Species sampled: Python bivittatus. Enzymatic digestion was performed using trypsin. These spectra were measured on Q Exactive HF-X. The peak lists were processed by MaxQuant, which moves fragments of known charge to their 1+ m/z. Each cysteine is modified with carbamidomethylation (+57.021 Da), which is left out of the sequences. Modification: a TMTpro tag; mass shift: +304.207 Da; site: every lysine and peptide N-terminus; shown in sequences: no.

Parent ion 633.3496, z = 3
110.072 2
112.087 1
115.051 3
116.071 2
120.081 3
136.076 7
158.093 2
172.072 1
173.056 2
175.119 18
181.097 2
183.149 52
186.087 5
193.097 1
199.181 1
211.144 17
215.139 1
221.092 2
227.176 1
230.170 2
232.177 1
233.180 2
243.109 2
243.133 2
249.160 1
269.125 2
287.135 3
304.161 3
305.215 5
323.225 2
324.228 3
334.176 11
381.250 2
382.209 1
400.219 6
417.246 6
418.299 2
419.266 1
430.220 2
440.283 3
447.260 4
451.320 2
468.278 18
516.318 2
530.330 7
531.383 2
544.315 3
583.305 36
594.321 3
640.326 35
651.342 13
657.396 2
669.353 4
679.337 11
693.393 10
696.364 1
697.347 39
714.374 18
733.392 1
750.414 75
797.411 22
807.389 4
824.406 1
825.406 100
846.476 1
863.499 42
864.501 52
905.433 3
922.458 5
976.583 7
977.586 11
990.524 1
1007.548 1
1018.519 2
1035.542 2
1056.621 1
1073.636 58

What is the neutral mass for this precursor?
The calculation (m/z − 1.00728) × 3 returns 1897.027 Da.

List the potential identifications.
YDGGQPILGYILER
Confidence: near certain, 99%
Lower-ranked matches: none close

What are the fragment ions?
825.406 [b5] | 750.414 [y6] | 1073.636 [y9] | 183.149 [internal PI-CO] | 863.499 [y7] | 697.347 [b4] | 583.305 [b2] | 640.326 [b3] | 797.411 [a5] | 468.278 [b1] | 175.119 [y1] | 211.144 [internal PI] | 679.337 [b4-H2O] | 334.176 [internal LGY] | 693.393 [y5] | 976.583 [y8] | 136.076 [imm(Y)] | 530.330 [y4] | 417.246 [y3] | 400.219 [y3-NH3] | 922.458 [b6] | 305.215 [whole tag] | 186.087 [internal GQ] | 447.260 [internal ILGY] | 807.389 [b5-H2O] | 669.353 [a4] | 304.161 [y2] | 324.228 [internal PIL] | 115.051 [internal GG] | 544.315 [internal PILGY] | 905.433 [b6-NH3] | 287.135 [y2-NH3] | 440.283 [a1] | 158.093 [y1-NH3] | 1035.542 [b7] | 243.133 [internal LE] | 1018.519 [b7-NH3] | 381.250 [internal PILG] | 221.092 [internal GY] | 657.396 [internal PILGYI] | 243.109 [internal GGQ] | 173.056 [internal DG] | 193.097 [internal GY-CO] | 199.181 [internal IL-CO] | 227.176 [internal IL] | 733.392 [y6-NH3] | 846.476 [y7-NH3] | 112.087 [imm(R-NH3)] | 1007.548 [a7] | 215.139 [internal LE-CO]